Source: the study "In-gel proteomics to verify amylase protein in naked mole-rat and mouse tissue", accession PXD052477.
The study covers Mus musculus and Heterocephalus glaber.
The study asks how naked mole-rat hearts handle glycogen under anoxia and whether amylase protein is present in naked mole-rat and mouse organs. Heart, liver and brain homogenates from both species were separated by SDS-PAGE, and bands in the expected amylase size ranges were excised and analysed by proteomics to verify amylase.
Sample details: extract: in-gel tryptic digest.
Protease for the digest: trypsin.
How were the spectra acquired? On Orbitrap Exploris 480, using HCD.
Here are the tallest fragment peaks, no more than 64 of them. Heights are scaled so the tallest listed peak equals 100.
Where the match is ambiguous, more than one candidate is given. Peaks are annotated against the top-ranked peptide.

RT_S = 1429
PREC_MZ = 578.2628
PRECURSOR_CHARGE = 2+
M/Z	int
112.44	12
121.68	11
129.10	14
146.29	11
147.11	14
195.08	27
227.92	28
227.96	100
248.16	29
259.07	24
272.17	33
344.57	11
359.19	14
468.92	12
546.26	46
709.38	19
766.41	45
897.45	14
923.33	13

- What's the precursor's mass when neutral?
  Taking the proton mass 1.00728 off the m/z and then multiplying by 2 gives 1154.511 Da.

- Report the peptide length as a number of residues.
  Residue count: 10.

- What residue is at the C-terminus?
  K, that is, lysine.

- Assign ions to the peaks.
  147.11 -> y1 | 248.16 -> y2 | 709.38 -> y6 | 766.41 -> y7 | 897.45 -> y8 | 259.07 -> b2 | 129.10 -> y1-H2O | 359.19 -> y3-H2O | 195.08 -> b2-CH4SO | 546.26 -> p-CH4SO^2

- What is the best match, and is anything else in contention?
  [Gln->pyro-Glu]-QM[Oxidation]MGGFKETK [confident]

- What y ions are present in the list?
  y1, y2, y6, y7 and y8.

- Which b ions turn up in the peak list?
  b2.

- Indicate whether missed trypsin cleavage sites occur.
  The chain stayed uncut after K7, which makes 1.